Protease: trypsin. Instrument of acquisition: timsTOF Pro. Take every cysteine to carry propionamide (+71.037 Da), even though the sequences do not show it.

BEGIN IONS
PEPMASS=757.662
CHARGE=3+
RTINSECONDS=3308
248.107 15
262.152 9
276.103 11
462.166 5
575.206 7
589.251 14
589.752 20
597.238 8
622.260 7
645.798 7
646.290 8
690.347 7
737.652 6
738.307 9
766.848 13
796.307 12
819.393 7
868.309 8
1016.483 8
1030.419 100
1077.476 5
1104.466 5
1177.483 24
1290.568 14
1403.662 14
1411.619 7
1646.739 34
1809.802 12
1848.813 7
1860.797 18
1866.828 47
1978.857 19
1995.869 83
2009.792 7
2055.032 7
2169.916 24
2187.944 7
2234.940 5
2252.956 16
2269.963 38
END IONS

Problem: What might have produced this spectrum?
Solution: TCEGYNEIIFPHCACDSR
Match confidence: 99%

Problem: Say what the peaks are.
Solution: 248.107 is a2, 262.152 is y2, 276.103 is b2, 462.166 is b4, 589.251 is y9 2+, 589.752 is y9 2+ M+1, 622.260 is y5, 645.798 is y10 2+, 766.848 is y12 2+, 796.307 is y6, 868.309 is b7, 1030.419 is y8, 1177.483 is y9, 1290.568 is y10, 1403.662 is y11, 1646.739 is y13, 1809.802 is y14, 1848.813 is y15-H2O, 1866.828 is y15, 1978.857 is y16-NH3, 1995.869 is y16, 2009.792 is b16, 2169.916 is y17

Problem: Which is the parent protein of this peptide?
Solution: Sorting nexin-27 (SNX27, Q96L92), residues 420 to 437.

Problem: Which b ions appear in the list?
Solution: b2, b4, b7 and b16.

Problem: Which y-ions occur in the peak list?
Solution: y2, y5, y6, y8, y9, y10, y11, y12, y13, y14, y15, y16 and y17.

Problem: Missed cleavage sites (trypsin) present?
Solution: It has none.